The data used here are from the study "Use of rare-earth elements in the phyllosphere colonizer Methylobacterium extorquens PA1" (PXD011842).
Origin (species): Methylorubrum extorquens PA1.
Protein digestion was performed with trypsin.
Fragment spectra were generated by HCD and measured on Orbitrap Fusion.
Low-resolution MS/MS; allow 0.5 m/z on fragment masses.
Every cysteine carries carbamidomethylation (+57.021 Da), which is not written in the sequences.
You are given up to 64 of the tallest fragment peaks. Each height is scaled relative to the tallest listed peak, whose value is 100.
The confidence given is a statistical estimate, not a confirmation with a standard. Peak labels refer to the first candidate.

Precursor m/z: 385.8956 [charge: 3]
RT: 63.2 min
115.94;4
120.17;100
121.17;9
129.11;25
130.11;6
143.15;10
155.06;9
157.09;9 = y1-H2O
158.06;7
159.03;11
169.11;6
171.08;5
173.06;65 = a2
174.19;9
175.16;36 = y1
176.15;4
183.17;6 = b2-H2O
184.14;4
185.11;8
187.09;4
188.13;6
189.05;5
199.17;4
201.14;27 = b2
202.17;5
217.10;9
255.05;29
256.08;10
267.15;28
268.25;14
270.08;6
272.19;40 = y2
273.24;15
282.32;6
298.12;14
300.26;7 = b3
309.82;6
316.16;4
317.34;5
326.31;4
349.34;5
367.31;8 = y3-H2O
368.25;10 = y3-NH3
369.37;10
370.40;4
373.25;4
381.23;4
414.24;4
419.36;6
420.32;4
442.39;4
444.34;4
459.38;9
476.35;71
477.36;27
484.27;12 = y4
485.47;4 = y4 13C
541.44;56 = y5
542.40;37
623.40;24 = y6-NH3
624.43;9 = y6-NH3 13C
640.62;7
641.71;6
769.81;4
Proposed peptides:
#1 SIVSEVGVLPR - almost certain
Modifications: none; Calculated mass: 1154.6659 Da; Error: -0.8 ppm; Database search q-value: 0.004; Protein: Polyribonucleotide nucleotidyltransferase (pnp, A9W8P8); Protein's organism: Methylorubrum extorquens; Residues whose order the peaks leave open: S1-I2, S4-V6, V8-L9